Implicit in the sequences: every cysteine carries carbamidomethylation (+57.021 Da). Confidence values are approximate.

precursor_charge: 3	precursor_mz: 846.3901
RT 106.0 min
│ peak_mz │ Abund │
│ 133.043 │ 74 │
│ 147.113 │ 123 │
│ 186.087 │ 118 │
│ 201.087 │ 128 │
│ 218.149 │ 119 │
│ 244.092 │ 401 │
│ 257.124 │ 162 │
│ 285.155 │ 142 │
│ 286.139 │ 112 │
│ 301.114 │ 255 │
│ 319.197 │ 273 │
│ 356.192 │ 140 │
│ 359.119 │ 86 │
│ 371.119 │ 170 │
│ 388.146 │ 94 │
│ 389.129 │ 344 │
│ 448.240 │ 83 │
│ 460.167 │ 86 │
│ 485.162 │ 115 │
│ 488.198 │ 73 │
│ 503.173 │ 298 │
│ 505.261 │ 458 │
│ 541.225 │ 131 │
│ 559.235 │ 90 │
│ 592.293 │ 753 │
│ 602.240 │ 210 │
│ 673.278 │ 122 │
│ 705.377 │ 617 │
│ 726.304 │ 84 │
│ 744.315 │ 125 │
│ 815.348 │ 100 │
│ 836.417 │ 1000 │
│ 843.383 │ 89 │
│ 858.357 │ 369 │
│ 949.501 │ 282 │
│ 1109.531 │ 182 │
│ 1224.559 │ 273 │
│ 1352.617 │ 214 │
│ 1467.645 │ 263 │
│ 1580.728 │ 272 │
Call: (carb)-AEGSDVANAVLDGADCIMLSGETAK
Confidence: highly likely
Modified residues: carbamylation on the N-terminus; Error: +2.5 ppm; Explained intensity: 88%; Cleavages seen: 21 of 24; Organism: Homo sapiens; Observed mass: 2536.148 Da
Peak assignments: 133.043 -> immonium C(cam); 147.113 -> y1; 186.087 -> AN internal; 218.149 -> y2; 244.092 -> b2; 257.124 -> ANA internal; 285.155 -> VAN internal; 286.139 -> DVA internal; 301.114 -> b3; 319.197 -> y3; 356.192 -> VANA internal; 359.119 -> DGAD internal; 388.146 -> b4; 389.129 -> EGSD internal; 448.240 -> y4; 485.162 -> b5-H2O; 503.173 -> b5; 505.261 -> y5; 592.293 -> y6; 602.240 -> b6; 673.278 -> b7; 705.377 -> y7; 836.417 -> y8; 858.357 -> b9; 949.501 -> y9; 1109.531 -> y10; 1224.559 -> y11; 1352.617 -> y13; 1467.645 -> y14; 1580.728 -> y15

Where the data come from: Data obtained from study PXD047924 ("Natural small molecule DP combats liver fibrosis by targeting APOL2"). Biological source: Homo sapiens. Sample conditions: strain: LX-2; material: hepatic stellate cells (live-cell labeling); comparison: 10 µM DP-PT probe versus no-probe control. Digestion protease: trypsin. The mass spectrometer used was Q Exactive, with HCD as the fragmentation method.